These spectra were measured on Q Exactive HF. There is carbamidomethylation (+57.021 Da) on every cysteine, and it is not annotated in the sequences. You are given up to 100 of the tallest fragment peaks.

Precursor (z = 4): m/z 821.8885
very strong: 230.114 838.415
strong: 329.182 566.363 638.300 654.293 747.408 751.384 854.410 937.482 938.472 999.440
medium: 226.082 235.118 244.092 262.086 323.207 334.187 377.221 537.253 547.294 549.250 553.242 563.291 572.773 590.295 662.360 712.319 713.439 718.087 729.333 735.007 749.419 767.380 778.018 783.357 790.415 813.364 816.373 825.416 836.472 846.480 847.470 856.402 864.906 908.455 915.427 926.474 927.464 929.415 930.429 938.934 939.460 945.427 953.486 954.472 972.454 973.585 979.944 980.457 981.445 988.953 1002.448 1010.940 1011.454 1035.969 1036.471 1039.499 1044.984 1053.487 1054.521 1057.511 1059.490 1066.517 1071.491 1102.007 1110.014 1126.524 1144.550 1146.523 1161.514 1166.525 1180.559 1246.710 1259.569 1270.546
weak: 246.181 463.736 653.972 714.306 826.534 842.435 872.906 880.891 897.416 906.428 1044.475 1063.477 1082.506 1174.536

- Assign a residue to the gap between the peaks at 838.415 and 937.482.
  The spacing comes out at 99.067. That corresponds to valine (V), residue mass 99.068.

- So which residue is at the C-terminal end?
  That is lysine (K).

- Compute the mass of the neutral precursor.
  Applying (m/z − 1.00728) × 4 yields 3283.525 Da.

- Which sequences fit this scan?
  TQVPHVYTMSPTKEEM(ox)TQNEVSITCMVK
P(correct): 98%

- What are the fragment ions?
  y2 at 246.181, y3 at 377.221, y4 at 537.253, y5 at 638.300, y6 at 751.384, y7 at 838.415, y8 at 937.482, y9 at 1066.517, y10 at 1180.559, b2 at 230.114, b3 at 329.182, b5 at 563.291, b6 at 662.360, b7 at 825.416, b8 at 926.474, b8++ at 463.736, b9 at 1057.511, b10 at 1144.550, b10++ at 572.773, b15++ at 864.906, b17++ at 988.953, b19++ at 1110.014, b20++ at 1174.536, b20+++ at 783.357, b21+++ at 816.373, b8-H2O at 908.455, b9-H2O at 1039.499, b10-H2O at 1126.524, b15-NH3++ at 856.402, b16-H2O++ at 929.415, b17-H2O++ at 979.944, b17-NH3++ at 980.457, b18-NH3++ at 1044.475, internal NE-H2O at 226.082, internal PH at 235.118, internal NE at 244.092, internal TC at 262.086, internal VPH at 334.187, internal PHVYTM at 729.333, b8 M+1 at 927.464, y8 M+1 at 938.472, y8 M+2 at 939.460

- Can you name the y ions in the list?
  y2, y3, y4, y5, y6, y7, y8, y9 and y10.

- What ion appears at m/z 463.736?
  The peak at m/z 463.736 is assigned to b8++, which represents the first 8 residues (TQVPHVYT), charge 2+.

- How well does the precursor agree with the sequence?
  Theoretical m/z = 821.8881, thus error = +0.5 ppm.